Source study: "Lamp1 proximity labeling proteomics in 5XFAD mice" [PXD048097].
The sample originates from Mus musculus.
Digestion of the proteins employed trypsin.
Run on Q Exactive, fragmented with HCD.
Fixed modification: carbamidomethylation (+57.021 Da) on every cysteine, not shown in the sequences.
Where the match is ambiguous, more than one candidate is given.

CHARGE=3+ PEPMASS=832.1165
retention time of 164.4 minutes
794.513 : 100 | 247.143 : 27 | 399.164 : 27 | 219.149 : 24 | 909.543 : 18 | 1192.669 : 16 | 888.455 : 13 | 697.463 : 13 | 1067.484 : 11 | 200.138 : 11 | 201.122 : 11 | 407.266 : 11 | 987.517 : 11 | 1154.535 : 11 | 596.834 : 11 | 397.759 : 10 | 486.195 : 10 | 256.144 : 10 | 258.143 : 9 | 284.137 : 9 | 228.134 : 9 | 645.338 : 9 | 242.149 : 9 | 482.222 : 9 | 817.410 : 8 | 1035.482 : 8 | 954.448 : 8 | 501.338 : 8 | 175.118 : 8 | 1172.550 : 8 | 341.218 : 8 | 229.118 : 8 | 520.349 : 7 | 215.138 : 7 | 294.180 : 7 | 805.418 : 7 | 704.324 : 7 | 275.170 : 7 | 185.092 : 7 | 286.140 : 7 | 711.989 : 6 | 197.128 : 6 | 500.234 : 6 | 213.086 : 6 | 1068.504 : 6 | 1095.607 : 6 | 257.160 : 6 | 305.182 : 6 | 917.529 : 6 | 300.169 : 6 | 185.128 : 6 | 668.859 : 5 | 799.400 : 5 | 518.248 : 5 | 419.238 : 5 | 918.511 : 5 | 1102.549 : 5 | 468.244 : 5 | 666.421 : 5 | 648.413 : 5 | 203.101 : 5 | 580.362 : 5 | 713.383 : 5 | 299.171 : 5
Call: TTSEVWLIDGLSPWDPPVLIQK, 0.99
Mods: none
Calculated mass: 2493.3155 Da
Mass error: +4.9 ppm
Share of listed intensity explained: 49%
Source protein: Prolyl endopeptidase-like (Prepl, Q8C167)
Protein's organism: Mus musculus
Observed mass: 2493.328 Da
Fragment assignments:
ion	m/z
y2	275.170
y4	501.338
y6	697.463
y7	794.513
y7^2	397.759
y8	909.543
y9	1095.607
y10	1192.669
y10^2	596.834
b2	203.101
b5	518.248
b6	704.324
b7	817.410
b10	1102.549
y2-H2O	257.160
y2-NH3	258.143
b2-H2O	185.092
b5-H2O	500.234
b7-H2O	799.400
internal IDG	286.140
internal PPV	294.180
internal PWD	399.164
internal PPVL	407.266
internal SPWD	486.195
internal PPVLI	520.349